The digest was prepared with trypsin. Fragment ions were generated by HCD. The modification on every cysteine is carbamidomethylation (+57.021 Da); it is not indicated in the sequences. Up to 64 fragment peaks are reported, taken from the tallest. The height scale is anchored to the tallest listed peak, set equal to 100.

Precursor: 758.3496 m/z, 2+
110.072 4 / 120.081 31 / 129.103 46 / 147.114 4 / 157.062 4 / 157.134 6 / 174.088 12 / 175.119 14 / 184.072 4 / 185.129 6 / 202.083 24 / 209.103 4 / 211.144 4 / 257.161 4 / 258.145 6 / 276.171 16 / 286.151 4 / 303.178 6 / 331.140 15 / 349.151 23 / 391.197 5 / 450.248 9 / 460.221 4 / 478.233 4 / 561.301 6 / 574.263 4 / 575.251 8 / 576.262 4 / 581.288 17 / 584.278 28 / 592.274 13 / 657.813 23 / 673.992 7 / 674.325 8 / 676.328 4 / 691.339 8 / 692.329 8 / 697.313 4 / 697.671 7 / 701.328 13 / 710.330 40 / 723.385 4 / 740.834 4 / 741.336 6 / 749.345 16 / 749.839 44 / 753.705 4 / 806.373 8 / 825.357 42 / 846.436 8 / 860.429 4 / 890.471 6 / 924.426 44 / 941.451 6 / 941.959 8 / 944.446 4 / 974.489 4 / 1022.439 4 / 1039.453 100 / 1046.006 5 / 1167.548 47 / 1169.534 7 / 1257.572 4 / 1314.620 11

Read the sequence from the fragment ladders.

Given a precursor m/z of 758.3496 and a charge of 2+, the neutral mass equals 1514.685 Da.

y series, read from the C-terminus, starting from water plus a proton (19.018):
y1 175.119: +156.101 = R
y2 303.178: +128.059 = Q
y3 450.248: +147.070 = F
y4 581.288: +131.040 = M
y5 710.330: +129.042 = a mass that would fit E
y6 825.357: +115.027 = D
y7 924.426: +99.069 = V
y8 1039.453: +115.027 = D
y9 1167.548: +128.095 = K
y10 1314.620: +147.072 = F
Going from the last y ion to the whole peptide (MH+): 201.07 = possibly N + S (order not shown)

Beginning at a proton (1.007), read the b ions from the N-terminus:
b2 202.083: +201.076 = possibly N + S (order not shown)
b3 349.151: +147.068 = F
b5 592.274: +243.123 = possibly D + K, or R + S (order not shown)
b6 691.339: +99.065 = V
b7 806.373: +115.034 = D

That gives (201.076 Da)FKDVD(129.042 Da)MFQR; these steps do not settle the rest.

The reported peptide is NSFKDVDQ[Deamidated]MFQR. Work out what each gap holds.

- NS: calculated 201.075, observed 201.076
- Q[Deamidated]: calculated 129.043, observed 129.042
The peptide's calculated mass is 1514.682 Da.

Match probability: 0.99
Peak assignments: immonium F 120.08 | a(2) 174.09 | y(1) 175.12 | b(2)-H2O 184.07 | b(2) 202.08 | int(FK) 276.17 | y(2)-NH3 286.15 | y(2) 303.18 | b(3)-H2O 331.14 | b(3) 349.15 | int(FKD) 391.20 | y(3) 450.25 | b(4)-NH3 460.22 | int(SFKD) 478.23 | b(5)-H2O 574.26 | b(5)-NH3 575.25 | y(4) 581.29 | y(9)^2+ 584.28 | b(5) 592.27 | y(10)^2+ 657.81 | b(6) 691.34 | y(11)-H2O^2+ 692.33 | y(11)^2+ 701.33 | y(5) 710.33 | parent-H2O^2+ 749.35 | parent-NH3^2+ 749.84 | b(7) 806.37 | y(6) 825.36 | y(7) 924.43 | y(8) 1039.45 | y(9) 1167.55 | y(10) 1314.62